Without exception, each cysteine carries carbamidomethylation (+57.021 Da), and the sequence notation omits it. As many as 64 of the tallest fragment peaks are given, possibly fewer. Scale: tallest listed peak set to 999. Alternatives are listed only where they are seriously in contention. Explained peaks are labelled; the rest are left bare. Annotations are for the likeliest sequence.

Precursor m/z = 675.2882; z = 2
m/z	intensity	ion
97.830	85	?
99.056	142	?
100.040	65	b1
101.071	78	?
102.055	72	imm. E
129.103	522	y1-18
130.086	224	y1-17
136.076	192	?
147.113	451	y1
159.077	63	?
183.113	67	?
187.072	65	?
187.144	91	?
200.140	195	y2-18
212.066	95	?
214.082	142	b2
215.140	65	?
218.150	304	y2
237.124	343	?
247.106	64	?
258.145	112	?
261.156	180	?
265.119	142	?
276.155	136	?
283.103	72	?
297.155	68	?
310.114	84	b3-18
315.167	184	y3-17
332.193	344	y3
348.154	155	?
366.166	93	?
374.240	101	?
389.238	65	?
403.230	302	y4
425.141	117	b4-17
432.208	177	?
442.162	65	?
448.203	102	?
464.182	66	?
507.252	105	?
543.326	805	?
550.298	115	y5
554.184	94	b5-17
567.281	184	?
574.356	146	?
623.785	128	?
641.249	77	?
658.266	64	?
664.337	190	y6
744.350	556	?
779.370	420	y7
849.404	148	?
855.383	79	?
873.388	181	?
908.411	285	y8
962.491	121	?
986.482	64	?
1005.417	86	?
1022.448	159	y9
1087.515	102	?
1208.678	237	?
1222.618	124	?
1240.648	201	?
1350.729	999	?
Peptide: (fo)-ANNNEDNFANAK (strong, 85%)
Elemental formula: C54H80N18O23
Calculated mass: 1348.5644 Da
Matched intensity: 37%
Bond coverage: 11 of 11
Protein match: Tetratricopeptide TPR_2 repeat protein (Fjoh_2585, A5FGQ1)
Residues: 196-207

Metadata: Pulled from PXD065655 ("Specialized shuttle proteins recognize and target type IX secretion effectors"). Origin (species): Flavobacterium johnsoniae. Sample conditions: strain: CJ1827 (streptomycin-resistant derivative of ATCC 17061); material: cell lysate; medium: Casitone Yeast Extract (CYE); extract: anti-GFP co-immunoprecipitation after DSSO cross-linking. Protein cleavage by trypsin. Recorded on Q Exactive Plus. Note that fragments of known charge are reported as if singly charged.